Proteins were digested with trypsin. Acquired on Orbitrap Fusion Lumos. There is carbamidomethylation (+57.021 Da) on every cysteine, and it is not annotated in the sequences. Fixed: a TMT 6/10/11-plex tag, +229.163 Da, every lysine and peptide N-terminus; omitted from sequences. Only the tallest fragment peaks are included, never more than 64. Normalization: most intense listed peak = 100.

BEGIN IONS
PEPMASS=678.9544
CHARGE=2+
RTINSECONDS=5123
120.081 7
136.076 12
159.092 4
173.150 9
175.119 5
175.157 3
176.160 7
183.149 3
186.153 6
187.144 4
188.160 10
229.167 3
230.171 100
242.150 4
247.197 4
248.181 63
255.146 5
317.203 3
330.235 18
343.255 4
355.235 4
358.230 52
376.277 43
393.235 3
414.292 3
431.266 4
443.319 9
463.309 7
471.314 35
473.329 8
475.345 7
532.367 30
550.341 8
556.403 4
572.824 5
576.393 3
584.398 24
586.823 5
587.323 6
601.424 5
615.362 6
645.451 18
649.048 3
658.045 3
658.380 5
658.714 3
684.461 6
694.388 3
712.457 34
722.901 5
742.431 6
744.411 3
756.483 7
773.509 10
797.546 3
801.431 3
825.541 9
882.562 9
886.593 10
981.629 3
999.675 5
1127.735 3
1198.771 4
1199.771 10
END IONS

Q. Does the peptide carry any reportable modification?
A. Nope.

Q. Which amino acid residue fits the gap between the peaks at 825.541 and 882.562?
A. The residue matching the gap of 57.021 is glycine (G), residue mass 57.021.

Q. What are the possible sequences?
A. QLLQIGVK
Confidence in the match: secure, 99%

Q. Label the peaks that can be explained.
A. 376.277 y(1) +K; 475.345 y(2) +V; 532.367 y(3) +G; 645.451 y(4) +I; 773.509 y(5) +Q; 886.593 y(6) +L; 999.675 y(7) +L; 358.230 b(1) +Q; 471.314 b(2) +L; 584.398 b(3) +L; 712.457 b(4) +Q; 825.541 b(5) +I; 882.562 b(6) +G; 981.629 b(7) +V; 756.483 y(5)-17; 330.235 a(1); 443.319 a(2); 556.403 a(3); 684.461 a(4); 797.546 a(5); 242.150 int. LQ; 355.235 int. LLQ; 230.171 whole tag

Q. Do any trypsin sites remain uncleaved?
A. None present.

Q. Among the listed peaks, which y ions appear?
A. y1, y2, y3, y4, y5, y6 and y7.

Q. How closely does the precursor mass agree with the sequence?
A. Calc. m/z 678.9526, error +2.7 ppm.